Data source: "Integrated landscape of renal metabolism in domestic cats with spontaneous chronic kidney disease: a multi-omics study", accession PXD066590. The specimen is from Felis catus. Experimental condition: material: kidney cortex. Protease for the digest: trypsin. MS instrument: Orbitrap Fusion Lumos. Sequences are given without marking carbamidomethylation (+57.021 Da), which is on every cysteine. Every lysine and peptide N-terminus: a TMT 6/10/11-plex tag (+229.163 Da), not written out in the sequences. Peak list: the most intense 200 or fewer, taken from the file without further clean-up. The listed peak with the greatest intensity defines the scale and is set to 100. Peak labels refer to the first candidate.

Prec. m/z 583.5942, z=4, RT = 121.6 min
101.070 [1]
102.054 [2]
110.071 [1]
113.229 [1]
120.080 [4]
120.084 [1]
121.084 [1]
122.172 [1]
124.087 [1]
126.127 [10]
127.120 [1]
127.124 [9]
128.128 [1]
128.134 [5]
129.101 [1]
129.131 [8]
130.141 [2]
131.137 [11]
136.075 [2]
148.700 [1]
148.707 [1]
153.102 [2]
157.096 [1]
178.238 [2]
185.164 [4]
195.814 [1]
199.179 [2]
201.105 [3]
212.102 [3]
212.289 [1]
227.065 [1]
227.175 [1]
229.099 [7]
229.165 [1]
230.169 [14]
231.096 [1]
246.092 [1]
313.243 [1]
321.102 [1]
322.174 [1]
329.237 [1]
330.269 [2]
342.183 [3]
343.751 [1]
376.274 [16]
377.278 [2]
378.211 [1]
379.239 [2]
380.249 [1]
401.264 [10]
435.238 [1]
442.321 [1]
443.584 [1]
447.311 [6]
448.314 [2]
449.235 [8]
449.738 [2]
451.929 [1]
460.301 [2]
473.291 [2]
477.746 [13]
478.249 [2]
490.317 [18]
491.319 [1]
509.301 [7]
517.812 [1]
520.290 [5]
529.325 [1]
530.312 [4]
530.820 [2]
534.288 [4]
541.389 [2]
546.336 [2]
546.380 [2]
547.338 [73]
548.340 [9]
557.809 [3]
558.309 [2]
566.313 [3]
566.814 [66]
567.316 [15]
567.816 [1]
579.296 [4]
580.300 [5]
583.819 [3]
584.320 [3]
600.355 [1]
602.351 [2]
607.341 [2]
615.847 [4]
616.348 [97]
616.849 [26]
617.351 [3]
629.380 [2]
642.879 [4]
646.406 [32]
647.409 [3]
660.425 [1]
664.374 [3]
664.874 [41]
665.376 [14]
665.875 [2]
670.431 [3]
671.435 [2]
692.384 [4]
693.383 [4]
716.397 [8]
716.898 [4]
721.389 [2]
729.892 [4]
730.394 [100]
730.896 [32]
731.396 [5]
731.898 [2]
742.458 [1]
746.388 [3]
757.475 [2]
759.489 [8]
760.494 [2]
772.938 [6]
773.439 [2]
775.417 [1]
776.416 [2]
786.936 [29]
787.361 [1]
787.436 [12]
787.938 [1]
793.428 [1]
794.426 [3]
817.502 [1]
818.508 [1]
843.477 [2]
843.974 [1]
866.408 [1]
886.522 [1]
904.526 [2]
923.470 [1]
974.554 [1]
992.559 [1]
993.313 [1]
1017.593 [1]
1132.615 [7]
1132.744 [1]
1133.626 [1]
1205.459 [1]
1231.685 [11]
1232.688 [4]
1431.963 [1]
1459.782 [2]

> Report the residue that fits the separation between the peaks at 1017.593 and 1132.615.
Taking the difference yields 115.022, in agreement with aspartate (D), residue mass 115.027.

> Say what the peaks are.
tag reporter	126.13
tag reporter	127.12
tag reporter	127.12
tag reporter	128.13
tag reporter	128.13
VG-CO internal	129.10
tag reporter	129.13
tag reporter	130.14
tag reporter	131.14
VG internal	157.10
IL-CO internal	199.18
PM-CO internal	201.11
IL internal	227.18
PM internal	229.10
intact tag	230.17
b1	329.24
PMI internal	342.18
b2^2	343.75
y1	376.27
y1+i	377.28
y5^2	380.25
b3^2	401.26
y2-NH3	473.29
y2	490.32
y2+i	491.32
b5^2	509.30
y3-H2O	529.33
y3-NH3	530.31
y3	547.34
y3+i	548.34
b6-H2O^2	557.81
b6-H2O^2+i	558.31
b6^2	566.81
b6^2+i	567.32
b6^2+2i	567.82
b7-H2O^2	607.34
b7^2	616.35
b7^2+i	616.85
b7^2+2i	617.35
y4-NH3	629.38
y4	646.41
y4+i	647.41
b8^2	664.87
b8^2+i	665.38
b8^2+2i	665.88
b9-H2O^2	721.39
b9^2	730.39
b9^2+i	730.90
b9^2+2i	731.40
b9^2+3i	731.90
y5-NH3	742.46
y5	759.49
y5+i	760.49
b10^2	786.94
b10^2+i	787.44
b10^2+2i	787.94
b11^2	843.48
b11^2+i	843.97
b5	1017.59
b6	1132.62
b6+i	1133.63
b7	1231.69
b7+i	1232.69
b9	1459.78

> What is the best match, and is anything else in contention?
  VKDTDDVPMILVGNK | 99%

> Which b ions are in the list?
b1, b2, b3, b5, b6, b7, b8, b9, b10 and b11.